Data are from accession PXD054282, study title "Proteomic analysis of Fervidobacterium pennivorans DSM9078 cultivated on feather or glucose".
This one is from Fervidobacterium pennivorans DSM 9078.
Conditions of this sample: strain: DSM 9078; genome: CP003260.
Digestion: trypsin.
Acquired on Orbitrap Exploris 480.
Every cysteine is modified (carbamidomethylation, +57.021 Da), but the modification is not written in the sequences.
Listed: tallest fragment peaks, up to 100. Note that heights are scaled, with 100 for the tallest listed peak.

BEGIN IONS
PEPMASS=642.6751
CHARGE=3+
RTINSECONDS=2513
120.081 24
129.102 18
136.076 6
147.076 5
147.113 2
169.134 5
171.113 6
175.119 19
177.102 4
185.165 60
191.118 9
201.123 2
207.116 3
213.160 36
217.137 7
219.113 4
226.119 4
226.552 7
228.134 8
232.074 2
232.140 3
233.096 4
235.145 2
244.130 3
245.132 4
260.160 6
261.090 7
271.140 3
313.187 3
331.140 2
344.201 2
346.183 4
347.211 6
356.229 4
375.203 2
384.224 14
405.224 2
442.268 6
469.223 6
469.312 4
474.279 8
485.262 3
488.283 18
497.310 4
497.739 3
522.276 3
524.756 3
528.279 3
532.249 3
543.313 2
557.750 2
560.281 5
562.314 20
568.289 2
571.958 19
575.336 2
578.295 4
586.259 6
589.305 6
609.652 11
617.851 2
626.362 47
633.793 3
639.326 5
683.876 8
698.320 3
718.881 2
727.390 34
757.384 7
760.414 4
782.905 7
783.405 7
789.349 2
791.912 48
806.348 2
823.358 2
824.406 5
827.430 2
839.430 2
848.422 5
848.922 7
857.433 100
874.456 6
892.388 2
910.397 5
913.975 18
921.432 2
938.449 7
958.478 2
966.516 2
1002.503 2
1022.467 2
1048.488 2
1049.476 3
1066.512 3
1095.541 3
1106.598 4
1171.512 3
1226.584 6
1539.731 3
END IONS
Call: VLMESDKPLRPGDIAER (confidence 99%)
Mods: none | Elemental formula: C82H140N24O27S | Monoisotopic mass: 1925.0040 Da | Intensity explained: 62% | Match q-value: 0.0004 | Protein match: Transcriptional regulator (Ferpe_1641, H9UDV6) | Residues: 10-26 | Neutral mass: 1925.003 Da | Stretches of unproven order: P8-R10, P11-D13, I14-E16
Labelled peaks:
857.433: y(15)^2+
185.165: a(2)
791.912: y(14)^2+
626.362: y(11)^2+
213.160: b(2)
727.390: y(13)^2+
562.314: y(10)^2+
571.958: y(15)^3+
175.119: y(1)
488.283: y(4)
913.975: y(16)^2+
609.652: y(16)^3+
683.876: y(12)^2+
783.405: y(14)-17^2+
757.384: y(7)
217.137: internal LM-28
848.922: y(15)-17^2+
261.090: internal ME
782.905: y(14)-18^2+
848.422: y(15)-18^2+
1106.598: y(10)-17
233.096: internal ME-28
245.132: internal LM
528.279: y(14)^3+
244.130: internal DK
617.851: y(11)-17^2+
718.881: y(13)-17^2+
344.201: b(3)
Probably co-isolated: AFQNGQAVFM[Oxidation]R/2 at m/z 642.81, with b(2) 219.113, y(3) 469.223, y(4) 568.289, y(5) 639.326, y(7) 824.406, y(8) 938.449, y(9) 1066.512